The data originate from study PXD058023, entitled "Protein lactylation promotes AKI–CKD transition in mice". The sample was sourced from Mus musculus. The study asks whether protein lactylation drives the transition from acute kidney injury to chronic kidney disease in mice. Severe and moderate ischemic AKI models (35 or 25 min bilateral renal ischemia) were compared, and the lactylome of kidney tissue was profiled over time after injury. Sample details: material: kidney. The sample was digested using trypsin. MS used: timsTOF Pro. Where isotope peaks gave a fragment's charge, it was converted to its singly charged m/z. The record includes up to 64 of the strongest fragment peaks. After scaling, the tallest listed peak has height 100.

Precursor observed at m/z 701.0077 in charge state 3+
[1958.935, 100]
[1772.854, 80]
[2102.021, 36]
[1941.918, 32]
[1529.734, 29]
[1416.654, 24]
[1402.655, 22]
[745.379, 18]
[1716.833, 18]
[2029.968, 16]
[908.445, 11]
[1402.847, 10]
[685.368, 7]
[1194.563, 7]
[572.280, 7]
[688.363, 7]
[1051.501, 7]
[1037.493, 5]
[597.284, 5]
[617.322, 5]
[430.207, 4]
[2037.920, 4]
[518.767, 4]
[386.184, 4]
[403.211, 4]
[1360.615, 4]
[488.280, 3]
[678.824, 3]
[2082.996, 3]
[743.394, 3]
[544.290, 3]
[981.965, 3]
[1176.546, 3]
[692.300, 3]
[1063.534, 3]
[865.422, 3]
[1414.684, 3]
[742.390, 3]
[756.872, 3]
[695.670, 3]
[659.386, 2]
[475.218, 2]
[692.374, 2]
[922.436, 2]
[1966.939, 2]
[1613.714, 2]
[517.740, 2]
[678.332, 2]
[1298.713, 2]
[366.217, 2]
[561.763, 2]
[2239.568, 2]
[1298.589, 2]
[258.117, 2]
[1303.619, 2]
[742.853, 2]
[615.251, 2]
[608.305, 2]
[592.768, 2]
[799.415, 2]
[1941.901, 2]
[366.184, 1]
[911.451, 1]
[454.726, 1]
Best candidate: AAWGK(cm)IGGHGAEYGAEALER
Probability: 75%
Observed mass: 2100.001 Da
Assignments: 1958.935 -> y18, 1772.854 -> y17, 1529.734 -> y15, 1416.654 -> y14, 745.379 -> y7, 2029.968 -> y19, 908.445 -> y8, 685.368 -> b6, 572.280 -> b5, 688.363 -> y6, 1037.493 -> y9, 597.284 -> b12^2+, 617.322 -> y5, 430.207 -> internal WGK(cm), 386.184 -> b4, 488.280 -> y4, 678.824 -> b13^2+, 544.290 -> a5, 1176.546 -> b12-NH3, 742.390 -> b7, 756.872 -> y15-NH3^2+, 1613.714 -> b16, 742.853 -> b15^2+, 799.415 -> b8, 1941.901 -> y18-NH3, 454.726 -> y8^2+